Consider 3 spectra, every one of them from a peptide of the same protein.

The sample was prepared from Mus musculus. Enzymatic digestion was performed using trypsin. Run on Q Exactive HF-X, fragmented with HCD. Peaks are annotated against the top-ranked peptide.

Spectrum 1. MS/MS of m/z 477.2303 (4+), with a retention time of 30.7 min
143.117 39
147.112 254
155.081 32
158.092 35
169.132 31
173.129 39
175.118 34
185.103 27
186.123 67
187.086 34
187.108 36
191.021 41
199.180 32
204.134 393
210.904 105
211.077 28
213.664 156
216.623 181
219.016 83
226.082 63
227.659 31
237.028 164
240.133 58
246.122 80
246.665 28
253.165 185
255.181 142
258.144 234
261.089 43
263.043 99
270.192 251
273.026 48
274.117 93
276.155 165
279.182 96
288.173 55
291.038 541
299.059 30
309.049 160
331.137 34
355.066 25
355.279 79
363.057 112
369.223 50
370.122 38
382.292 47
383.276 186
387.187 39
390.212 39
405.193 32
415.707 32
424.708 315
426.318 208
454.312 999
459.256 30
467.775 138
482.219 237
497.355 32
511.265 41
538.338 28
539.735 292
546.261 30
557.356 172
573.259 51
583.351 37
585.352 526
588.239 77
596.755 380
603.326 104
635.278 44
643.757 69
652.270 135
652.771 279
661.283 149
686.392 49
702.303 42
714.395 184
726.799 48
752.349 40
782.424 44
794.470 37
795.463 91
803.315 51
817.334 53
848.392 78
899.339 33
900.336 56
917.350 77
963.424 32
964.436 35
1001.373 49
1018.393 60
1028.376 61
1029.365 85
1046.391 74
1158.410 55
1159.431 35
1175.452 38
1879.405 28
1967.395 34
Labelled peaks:
mz,ion
147.112,y1
227.659,b4^2
253.165,b2-NH3
258.144,y2-H2O
261.089,int(ME)
270.192,b2
276.155,y2
355.279,a3
383.276,b3
387.187,y3-H2O
405.193,y3
415.707,y7-H2O^2
424.708,y7^2
426.318,a4
454.312,b4
482.219,y8^2
539.735,y9^2
557.356,a5
585.352,b5
588.239,y10-NH3^2
596.755,y10^2
635.278,y5
652.270,y11-H2O^2
652.771,y11-NH3^2
661.283,y11^2
714.395,b6
726.799,y12^2
963.424,y8
964.436,y8 isotope
Matches:
#1 LRIAMENDDGRTEEEK [0.99]

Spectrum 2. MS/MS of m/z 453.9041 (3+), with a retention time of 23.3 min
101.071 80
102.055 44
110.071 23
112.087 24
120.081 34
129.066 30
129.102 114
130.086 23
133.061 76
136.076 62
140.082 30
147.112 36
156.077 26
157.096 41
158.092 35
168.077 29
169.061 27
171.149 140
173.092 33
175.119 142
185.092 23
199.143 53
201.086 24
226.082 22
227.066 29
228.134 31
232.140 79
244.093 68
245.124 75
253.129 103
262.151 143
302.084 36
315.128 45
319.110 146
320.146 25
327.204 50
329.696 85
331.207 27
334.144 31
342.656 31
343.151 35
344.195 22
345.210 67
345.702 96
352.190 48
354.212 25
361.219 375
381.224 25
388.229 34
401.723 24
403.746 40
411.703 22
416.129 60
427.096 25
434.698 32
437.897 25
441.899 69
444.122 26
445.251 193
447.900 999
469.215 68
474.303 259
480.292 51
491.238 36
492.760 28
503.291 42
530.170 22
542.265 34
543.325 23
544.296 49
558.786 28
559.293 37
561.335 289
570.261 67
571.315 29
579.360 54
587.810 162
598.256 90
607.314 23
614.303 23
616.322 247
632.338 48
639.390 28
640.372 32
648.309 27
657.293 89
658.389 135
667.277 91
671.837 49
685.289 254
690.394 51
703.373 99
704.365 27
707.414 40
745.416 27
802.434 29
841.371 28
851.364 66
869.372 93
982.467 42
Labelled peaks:
mz,ion
101.071,a1
102.055,immonium E
112.087,immonium R-NH3
157.096,int(SP-CO)
158.092,a2
168.077,b2-H2O
169.061,b2-NH3
175.119,y1
185.092,int(SP)
245.124,a3
262.151,y2
329.696,y6^2
342.656,b7-H2O^2
343.151,b7-NH3^2
344.195,y3-NH3
361.219,y3
434.698,b9-H2O^2
447.900,p-H2O^3
469.215,b5-NH3
474.303,y4
491.238,b10-H2O^2
543.325,y5-H2O
544.296,y10^2
561.335,y5
587.810,y11^2
598.256,b6-NH3
607.314,y12-H2O^2
616.322,y12^2
640.372,y6-H2O
658.389,y6
685.289,b7-NH3
745.416,y7
869.372,b9-NH3
Matches:
#1 QGSGRESPSLVSR [0.99]

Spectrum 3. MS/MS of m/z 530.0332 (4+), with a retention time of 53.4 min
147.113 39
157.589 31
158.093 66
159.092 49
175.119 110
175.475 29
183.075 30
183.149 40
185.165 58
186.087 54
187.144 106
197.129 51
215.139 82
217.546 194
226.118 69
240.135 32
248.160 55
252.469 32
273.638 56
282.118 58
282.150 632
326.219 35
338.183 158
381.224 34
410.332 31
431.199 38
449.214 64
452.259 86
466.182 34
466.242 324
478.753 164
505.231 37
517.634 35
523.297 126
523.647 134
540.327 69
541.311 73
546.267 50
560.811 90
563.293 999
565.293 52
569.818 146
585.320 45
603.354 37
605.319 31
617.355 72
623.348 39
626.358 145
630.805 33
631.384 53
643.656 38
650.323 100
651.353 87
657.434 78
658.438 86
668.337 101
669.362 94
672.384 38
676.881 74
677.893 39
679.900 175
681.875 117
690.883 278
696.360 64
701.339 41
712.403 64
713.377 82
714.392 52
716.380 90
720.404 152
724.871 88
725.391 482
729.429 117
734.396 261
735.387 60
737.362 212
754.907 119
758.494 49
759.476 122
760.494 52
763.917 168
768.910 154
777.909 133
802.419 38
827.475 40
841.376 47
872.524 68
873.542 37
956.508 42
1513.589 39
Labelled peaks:
mz,ion
158.093,y1-NH3
175.119,y1
215.139,a2
226.118,int(PQ)
273.638,y4-NH3^2
282.150,y4^2
338.183,y2
381.224,b3-H2O
449.214,y3-NH3
452.259,b4-H2O
466.242,y3
523.297,b5-H2O
541.311,b5
546.267,y4-NH3
560.811,b10-H2O^2
563.293,y4
569.818,b10^2
617.355,b11-H2O^2
626.358,b11^2
650.323,y5
651.353,b6-H2O
668.337,y11^2
669.362,b6
681.875,b12-H2O^2
690.883,b12^2
724.871,y12^2
725.391,b13-H2O^2
734.396,b13^2
737.362,y6
768.910,b14-H2O^2
777.909,b14^2
Matches:
#1 ELRAAQLAREIESSPQYR [0.99]

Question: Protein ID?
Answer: Ataxin-2-like protein (Atxn2l, Q7TQH0).

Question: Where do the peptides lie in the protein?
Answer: ELRAAQLAREIESSPQYR (291-308), LRIAMENDDGRTEEEK (309-324), QGSGRESPSLVSR (331-343).

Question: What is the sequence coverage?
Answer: 47 of 1049 residues; coverage 4%.